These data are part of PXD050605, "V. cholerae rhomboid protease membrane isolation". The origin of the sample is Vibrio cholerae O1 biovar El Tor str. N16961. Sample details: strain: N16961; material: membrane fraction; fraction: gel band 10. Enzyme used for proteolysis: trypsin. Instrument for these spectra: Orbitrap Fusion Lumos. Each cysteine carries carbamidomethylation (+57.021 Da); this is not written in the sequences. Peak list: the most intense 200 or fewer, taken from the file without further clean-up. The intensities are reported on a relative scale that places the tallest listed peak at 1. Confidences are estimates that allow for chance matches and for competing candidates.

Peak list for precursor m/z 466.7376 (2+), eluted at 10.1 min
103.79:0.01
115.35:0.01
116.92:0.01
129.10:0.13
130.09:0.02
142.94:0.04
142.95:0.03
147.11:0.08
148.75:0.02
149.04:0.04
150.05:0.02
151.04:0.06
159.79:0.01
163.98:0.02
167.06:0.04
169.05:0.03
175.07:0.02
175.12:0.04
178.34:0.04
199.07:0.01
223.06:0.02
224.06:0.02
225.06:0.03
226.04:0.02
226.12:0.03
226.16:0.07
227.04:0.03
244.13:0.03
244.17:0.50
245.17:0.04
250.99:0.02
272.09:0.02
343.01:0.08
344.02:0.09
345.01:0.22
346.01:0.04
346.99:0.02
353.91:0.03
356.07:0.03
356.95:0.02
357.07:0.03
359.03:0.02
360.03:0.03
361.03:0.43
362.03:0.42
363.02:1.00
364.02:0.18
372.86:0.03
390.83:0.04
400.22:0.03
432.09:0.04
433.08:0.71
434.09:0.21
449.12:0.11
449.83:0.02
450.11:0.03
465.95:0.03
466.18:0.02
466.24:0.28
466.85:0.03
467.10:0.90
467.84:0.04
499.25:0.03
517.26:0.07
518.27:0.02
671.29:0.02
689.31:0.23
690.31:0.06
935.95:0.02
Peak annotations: 147.11 (y1 +K) | 244.17 (y2 +P) | 175.07 (b2 +SS) | 517.26 (b5 +DKV) | 689.31 (b7 +GD) | 129.10 (y1-H2O) | 130.09 (y1-NH3) | 226.16 (y2-H2O) | 272.09 (b3-H2O) | 499.25 (b5-H2O) | 671.29 (b7-H2O) | 245.17 (y2 isotope) | 518.27 (b5 isotope) | 690.31 (b7 isotope)
What it could be:
- SSDKVGDPK - 0.95
PTMs: none
Calculated mass: 931.4611 Da
Error: -0.5 ppm
Intensity explained: 19%
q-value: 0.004
Protein: Outer membrane protein OmpK (VC_2305, Q9KPR1)
Neutral mass: 931.461 Da
Order not shown by the fragments: D3-V5, G6-D7